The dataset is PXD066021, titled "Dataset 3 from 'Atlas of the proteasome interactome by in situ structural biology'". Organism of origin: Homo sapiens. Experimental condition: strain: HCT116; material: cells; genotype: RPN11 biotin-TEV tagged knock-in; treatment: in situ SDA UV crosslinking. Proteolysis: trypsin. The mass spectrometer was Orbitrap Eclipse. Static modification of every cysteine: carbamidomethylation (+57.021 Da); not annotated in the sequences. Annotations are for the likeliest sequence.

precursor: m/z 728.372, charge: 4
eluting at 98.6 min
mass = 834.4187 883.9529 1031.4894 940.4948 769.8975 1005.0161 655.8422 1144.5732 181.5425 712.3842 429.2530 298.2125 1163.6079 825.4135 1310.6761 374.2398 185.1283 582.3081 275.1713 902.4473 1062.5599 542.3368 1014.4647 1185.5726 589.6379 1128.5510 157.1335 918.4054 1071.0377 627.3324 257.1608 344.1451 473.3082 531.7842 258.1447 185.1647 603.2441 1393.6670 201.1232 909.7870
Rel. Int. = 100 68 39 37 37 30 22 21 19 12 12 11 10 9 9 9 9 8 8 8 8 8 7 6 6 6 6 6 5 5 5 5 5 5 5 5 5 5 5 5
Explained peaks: 157.1335 a2+ | 185.1283 b2+ | 257.1608 y2-H2O+ | 258.1447 y2-NH3+ | 275.1713 y2+ | 298.2125 b3+ | 344.1451 internal-VED | 374.2398 y3+ | 429.2530 b4+ | 473.3082 y4+ | 531.7842 y9++ | 542.3368 b5+ | 582.3081 y10++ | 589.6379 y15+++ | 627.3324 y16+++ | 655.8422 y11++ | 712.3842 y12++ | 769.8975 y13++ | 825.4135 y14-H2O++ | 834.4187 y14++ | 883.9529 y15++ | 902.4473 b8+ | 940.4948 y16++ | 1005.0161 y17++ | 1014.4647 b9-NH3+ | 1031.4894 b9+ | 1062.5599 y9+ | 1144.5732 b10+ | 1163.6079 y10+ | 1310.6761 y11+
Proposed peptide: LALMLNDMELVEDIFTSCKDVVVQK (very high)
Mods: only the fixed ones
Chemical formula: C127H212N30O41S3
Explained intensity: 89%
Cleavages seen: 16 of 24
Species: Homo sapiens
Neutral mass: 2909.459 Da
Residues whose order the peaks leave open: L1-A2, N6-M8, S17-V21, Q24-K25